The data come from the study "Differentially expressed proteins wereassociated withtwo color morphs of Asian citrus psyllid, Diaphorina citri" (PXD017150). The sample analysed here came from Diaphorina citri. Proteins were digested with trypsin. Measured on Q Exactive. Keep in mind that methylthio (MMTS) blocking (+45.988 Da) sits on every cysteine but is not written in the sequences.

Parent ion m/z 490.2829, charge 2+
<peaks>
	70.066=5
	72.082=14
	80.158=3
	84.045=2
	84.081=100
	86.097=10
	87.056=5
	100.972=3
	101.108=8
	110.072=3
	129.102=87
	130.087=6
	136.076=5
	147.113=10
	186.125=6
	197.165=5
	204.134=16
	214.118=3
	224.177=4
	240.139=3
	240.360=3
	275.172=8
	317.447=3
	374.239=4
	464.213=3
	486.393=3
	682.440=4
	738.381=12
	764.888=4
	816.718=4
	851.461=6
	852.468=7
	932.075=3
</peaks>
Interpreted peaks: 147.113 y1 +K | 204.134 y2 +G | 275.172 y3 +A | 374.239 y4 +V | 738.381 y7 +SYN | 851.461 y8 +L | 129.102 y1-H2O | 130.087 y1-NH3 | 186.125 y2-H2O | 224.177 b2-H2O | 101.108 a1 | 464.213 internal SYNV | 72.082 Imm-V | 84.081 Imm-K-NH3 | 86.097 Imm-L/I | 87.056 Imm-N | 136.076 Imm-Y
Possible peptides: {"KLSYNVAGK": 0.99}
PTMs: none | Monoisotopic mass: 978.5498 Da | Precursor error: +1.4 ppm | Share of listed intensity explained: 84% | Cleavages seen: 6 of 8 | Protein: LOW QUALITY PROTEIN: apolipophorins-like (LOC103505251, A0A3Q0IJI9) | Position in protein: 1376-1384 | Protein's organism: Diaphorina citri